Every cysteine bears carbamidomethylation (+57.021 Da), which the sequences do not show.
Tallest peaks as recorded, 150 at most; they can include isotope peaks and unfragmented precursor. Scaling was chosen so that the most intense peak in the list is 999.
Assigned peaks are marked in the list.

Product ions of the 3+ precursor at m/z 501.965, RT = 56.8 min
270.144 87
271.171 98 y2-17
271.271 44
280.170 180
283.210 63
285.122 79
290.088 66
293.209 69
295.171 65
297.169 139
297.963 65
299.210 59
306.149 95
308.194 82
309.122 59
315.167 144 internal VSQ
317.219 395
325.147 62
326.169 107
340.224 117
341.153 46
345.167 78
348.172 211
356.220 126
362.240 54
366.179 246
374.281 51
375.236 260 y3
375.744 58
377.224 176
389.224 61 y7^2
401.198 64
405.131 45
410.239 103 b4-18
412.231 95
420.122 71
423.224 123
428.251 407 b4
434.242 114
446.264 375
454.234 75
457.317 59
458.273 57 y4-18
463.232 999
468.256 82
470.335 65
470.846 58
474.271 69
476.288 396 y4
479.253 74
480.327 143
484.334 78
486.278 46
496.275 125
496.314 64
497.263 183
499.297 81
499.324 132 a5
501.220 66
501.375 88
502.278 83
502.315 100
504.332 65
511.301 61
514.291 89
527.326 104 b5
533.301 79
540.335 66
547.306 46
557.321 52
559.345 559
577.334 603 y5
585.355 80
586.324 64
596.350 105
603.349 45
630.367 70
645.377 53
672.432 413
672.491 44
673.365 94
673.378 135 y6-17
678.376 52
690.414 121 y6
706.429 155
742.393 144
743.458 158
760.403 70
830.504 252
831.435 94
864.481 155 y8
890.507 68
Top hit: LVSQVISSLTTSLR (very high, 98%)
PTMs: none
Molecular formula: C65H118N18O22
Explained intensity: 23%
Backbone bonds with an ion: 8 of 13
Organism: Hordeum vulgare
Observed mass: 1502.873 Da
Likely co-fragmented peptide: HVEPPLSALLELGK/3 at m/z 501.62, with y3 317.219, b3 366.179, y4 446.264, b4 463.232, y5 559.345, y6 672.432, b6 673.365, b7 760.403, y8 830.504, b8 831.435

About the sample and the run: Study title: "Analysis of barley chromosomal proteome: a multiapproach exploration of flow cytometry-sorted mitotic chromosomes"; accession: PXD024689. Organism of origin: Hordeum vulgare. Conditions of this sample: strain: Morex. Protein digestion was performed with trypsin. What were the spectra measured on? maXis.